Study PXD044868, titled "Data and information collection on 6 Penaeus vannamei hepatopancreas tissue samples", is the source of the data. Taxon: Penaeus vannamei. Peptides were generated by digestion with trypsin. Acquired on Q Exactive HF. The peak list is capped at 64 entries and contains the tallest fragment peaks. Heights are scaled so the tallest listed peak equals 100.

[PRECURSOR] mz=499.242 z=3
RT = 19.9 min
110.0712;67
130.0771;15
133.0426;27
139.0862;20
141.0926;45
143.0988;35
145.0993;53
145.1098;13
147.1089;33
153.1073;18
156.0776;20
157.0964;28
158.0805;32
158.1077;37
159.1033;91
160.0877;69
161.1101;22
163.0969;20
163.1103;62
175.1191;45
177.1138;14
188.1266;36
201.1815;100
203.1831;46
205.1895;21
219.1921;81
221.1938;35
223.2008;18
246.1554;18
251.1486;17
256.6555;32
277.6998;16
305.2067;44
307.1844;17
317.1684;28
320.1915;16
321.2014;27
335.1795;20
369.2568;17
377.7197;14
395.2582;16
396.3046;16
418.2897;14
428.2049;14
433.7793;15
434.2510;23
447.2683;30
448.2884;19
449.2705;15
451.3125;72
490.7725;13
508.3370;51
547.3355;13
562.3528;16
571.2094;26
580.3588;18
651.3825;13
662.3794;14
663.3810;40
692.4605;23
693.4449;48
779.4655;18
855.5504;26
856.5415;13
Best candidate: HLC(+57.02)C(+57.02)LSGC(+57.02)GK(+304.21), probability 0.55
Observed mass: 1494.704 Da
Interpreted peaks: 451.3125 y1, 508.3370 y2, 251.1486 b2, 571.2094 b4, 246.1554 y2-NH3++, 110.0712 Imm-H, 133.0426 Imm-C(cam)